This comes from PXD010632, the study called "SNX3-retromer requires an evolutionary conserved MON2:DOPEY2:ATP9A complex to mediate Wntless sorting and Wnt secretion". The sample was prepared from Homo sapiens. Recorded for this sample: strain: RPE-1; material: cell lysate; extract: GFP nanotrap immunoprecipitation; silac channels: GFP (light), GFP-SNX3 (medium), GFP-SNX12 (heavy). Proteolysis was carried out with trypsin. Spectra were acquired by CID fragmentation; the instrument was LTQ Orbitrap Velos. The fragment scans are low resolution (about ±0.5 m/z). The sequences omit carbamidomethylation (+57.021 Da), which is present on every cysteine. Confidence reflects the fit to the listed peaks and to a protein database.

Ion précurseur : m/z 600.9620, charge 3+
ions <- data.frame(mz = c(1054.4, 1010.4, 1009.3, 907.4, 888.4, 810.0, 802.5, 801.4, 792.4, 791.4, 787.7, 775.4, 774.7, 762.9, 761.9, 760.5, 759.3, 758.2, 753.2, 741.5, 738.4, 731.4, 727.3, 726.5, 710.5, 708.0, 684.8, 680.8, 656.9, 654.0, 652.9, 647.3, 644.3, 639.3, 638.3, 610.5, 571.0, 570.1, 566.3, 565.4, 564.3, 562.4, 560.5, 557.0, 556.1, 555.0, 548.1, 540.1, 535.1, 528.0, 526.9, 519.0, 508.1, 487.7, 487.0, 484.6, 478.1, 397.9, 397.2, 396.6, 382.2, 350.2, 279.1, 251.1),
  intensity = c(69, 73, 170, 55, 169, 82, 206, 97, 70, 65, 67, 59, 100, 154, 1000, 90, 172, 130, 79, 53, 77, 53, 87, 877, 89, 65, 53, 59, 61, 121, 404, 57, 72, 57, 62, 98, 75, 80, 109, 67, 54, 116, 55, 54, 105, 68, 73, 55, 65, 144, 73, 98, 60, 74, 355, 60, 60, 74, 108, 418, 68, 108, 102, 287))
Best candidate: DYAFIHFDER[+10.0083]DGAVK[+8.0142], 99%
PTMs: a heavy SILAC label on R10 and a heavy SILAC label on K15
Formula: C69[13C]12H115N15[15N]6O25
Calculated monoisotopic mass: 1799.8598 Da
Error: +2.4 ppm
Share of listed intensity explained: 52%
Bonds covered: 9 of 14
Order taken from the database: D1-Y2, F4-I5, R10-D11, G12-A13, V14-K15
Peak annotations: 382.2: y4, 792.4: y7, 396.6: y7 2+, 907.4: y8, 1054.4: y9, 528.0: y9 2+, 726.5: y12 2+, 761.9: y13 2+, 279.1: b2, 350.2: b3, 610.5: b5, 1009.3: b8, 570.1: b9 2+, 710.5: b11 2+, 774.7: b13 2+, 519.0: y9-H2O 2+, 251.1: a2, 652.9: y11 2+ or b10 2+, 1010.4: b8 M+1